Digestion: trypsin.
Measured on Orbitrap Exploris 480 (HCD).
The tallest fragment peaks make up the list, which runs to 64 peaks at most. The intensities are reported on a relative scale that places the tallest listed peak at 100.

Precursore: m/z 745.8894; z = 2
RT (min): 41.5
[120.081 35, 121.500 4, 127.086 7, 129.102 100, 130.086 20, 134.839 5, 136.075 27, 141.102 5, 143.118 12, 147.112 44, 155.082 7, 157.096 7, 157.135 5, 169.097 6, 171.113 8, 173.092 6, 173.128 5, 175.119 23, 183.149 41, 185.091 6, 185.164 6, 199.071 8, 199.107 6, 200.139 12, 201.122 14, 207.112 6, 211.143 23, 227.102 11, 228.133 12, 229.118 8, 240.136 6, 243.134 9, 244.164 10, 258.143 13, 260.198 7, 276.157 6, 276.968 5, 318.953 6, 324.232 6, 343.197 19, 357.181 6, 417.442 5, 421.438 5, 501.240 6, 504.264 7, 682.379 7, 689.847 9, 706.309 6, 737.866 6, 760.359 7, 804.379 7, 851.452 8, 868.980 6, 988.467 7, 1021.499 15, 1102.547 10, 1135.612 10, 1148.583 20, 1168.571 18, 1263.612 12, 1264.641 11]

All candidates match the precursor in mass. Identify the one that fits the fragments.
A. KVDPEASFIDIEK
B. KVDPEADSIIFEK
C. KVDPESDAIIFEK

A, which is KVDPEASFIDIEK.

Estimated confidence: 0.99
Identified fragments: y1 (147.112), y2 (276.157), y4 (504.264), y7 (851.452), y10 (1148.583), y11 (1263.612), b3 (343.197), b10 (1102.547), y1-18 (129.102), y1-17 (130.086), y2-18 (258.143), b2-17 (211.143), F immonium (120.081)